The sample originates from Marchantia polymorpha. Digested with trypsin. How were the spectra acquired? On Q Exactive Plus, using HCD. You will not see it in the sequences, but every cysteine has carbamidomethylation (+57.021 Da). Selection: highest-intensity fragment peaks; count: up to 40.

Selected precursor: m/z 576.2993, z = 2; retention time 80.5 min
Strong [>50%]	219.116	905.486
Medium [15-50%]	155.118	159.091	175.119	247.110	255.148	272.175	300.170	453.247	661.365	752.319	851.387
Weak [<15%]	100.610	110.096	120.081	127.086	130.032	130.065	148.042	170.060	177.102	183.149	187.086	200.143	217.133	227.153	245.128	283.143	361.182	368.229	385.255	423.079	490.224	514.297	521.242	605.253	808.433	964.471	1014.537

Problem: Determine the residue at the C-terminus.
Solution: Arginine, i.e. R.

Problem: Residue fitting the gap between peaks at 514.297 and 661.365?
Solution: Subtraction gives 147.068, which matches the residue mass of phenylalanine (F) (147.068).

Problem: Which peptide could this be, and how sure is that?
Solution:
  M(ox)VPFFEPIR - high, 99%

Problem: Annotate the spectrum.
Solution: 905.486 y7, 219.116 a2, 661.365 y5, 453.247 y7++, 175.119 y1, 247.110 b2, 385.255 y3, 217.133 int(PF-CO), 808.433 y6, 120.081 Imm-F, 245.128 int(PF), 514.297 y4, 368.229 y3-NH3, 521.242 int(PFFE)

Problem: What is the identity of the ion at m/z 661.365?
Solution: The ion y5 accounts for m/z 661.365: the last 5 residues (FEPIR), charge 1+.

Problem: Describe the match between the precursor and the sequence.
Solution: Referenced to the computed m/z of 576.2995, the error is -0.4 ppm.

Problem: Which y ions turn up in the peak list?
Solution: y1, y3, y4, y5, y6 and y7.

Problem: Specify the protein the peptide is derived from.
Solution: Uncharacterized protein (Mp_4g09460, A0AAF6B839), residues 347 to 355 (not unique: other genes encoding it, 1).